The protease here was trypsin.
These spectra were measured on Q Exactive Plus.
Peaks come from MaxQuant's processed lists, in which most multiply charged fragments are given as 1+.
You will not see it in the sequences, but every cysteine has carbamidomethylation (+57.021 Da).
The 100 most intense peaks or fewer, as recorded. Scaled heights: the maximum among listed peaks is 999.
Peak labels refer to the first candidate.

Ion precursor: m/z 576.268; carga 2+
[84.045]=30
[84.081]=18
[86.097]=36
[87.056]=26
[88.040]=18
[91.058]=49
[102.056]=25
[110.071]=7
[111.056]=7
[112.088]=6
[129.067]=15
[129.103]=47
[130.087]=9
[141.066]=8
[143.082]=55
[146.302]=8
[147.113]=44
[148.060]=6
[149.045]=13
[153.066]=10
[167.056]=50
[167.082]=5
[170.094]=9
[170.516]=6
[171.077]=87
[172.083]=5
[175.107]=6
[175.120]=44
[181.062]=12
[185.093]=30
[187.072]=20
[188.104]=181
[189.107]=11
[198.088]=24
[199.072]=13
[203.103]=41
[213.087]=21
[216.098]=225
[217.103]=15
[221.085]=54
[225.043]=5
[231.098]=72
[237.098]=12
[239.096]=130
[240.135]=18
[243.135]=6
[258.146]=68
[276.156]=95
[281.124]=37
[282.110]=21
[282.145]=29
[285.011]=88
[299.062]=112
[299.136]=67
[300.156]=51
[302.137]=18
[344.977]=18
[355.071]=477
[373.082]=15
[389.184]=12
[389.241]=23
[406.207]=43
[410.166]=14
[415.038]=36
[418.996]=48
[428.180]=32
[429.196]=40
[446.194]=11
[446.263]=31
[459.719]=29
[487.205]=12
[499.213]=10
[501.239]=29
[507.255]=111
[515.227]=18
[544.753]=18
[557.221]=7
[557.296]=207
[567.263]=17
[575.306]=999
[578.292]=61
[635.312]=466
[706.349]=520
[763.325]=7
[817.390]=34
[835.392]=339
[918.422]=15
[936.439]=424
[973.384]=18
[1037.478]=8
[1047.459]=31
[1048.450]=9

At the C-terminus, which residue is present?
That is arginine (R).

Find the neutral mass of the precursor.
The value is 1150.521 Da, the product of (m/z − 1.00728) and 2.

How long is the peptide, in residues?
It contains 12 residues.

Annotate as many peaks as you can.
175.120 = y1, 406.207 = y4, 507.255 = y5, 578.292 = y6, 635.312 = y7, 706.349 = y8, 835.392 = y9, 936.439 = y10, 1037.478 = y11, 216.098 = b2, 446.194 = b4, 389.184 = y4-17, 817.390 = y9-18, 918.422 = y10-18, 459.719 = y10-18(2+), 198.088 = b2-18, 199.072 = b2-17, 299.136 = b3-18, 428.180 = b4-18, 499.213 = b5-18, 557.221 = b6-17, 87.056 = a1, 188.104 = a2, 567.263 = p-18(2+), 129.067 = int. AG, 175.107 = int. TT-28, 185.093 = int. TT-18, 203.103 = int. TT, 213.087 = int. TE-18, 231.098 = int. TE, 302.137 = int. TEA, 84.045 = immonium E-18, 102.056 = immonium E, 112.088 = immonium R-17, 189.107 = a2 iso1, 217.103 = b2 iso1

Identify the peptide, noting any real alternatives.
NTTEAGATSGSR
Estimated probability: 0.99

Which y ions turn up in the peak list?
y1, y4, y5, y6, y7, y8, y9, y10 and y11.

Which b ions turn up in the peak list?
b2 and b4.

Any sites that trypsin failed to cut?
None present.

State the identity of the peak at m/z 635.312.
m/z 635.312, ion y7, the last 7 residues (GATSGSR), charge 1+.